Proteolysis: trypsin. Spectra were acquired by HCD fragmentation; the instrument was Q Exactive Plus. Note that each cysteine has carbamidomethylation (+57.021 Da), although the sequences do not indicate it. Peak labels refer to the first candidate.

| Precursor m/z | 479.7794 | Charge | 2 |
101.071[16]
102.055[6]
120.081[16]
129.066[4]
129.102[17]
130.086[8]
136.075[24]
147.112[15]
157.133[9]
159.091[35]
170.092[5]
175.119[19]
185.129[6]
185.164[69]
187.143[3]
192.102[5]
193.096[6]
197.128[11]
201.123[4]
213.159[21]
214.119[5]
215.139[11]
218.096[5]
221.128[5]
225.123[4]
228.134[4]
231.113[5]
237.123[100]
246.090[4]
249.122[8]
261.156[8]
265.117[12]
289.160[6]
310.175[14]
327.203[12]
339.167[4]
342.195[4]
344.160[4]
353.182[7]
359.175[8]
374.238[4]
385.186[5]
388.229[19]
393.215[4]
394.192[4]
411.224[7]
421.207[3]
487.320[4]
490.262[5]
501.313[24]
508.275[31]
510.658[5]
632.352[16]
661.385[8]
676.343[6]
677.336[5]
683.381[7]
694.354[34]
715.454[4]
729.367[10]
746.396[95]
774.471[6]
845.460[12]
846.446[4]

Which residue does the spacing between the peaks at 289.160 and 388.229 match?
Taking the difference yields 99.069, in agreement with valine (V), residue mass 99.068.

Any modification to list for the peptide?
Nope.

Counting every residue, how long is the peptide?
8 residues in total.

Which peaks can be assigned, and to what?
* 175.12 = y1
* 289.16 = y2
* 388.23 = y3
* 501.31 = y4
* 632.35 = y5
* 746.40 = y6
* 845.46 = y7
* 213.16 = b2
* 327.20 = b3
* 729.37 = y6-17
* 310.18 = b3-17
* 185.16 = a2
* 359.18 = internal NML

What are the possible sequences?
LVNMLVNR, 99%

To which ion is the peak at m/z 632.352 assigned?
Ion: y5. m/z: 632.352. Corresponds to the last 5 residues (MLVNR), charge 1+.

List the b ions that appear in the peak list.
b2 and b3.

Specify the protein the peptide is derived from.
Small ribosomal subunit protein uS7c (rps7, P06360), residues 22 to 29.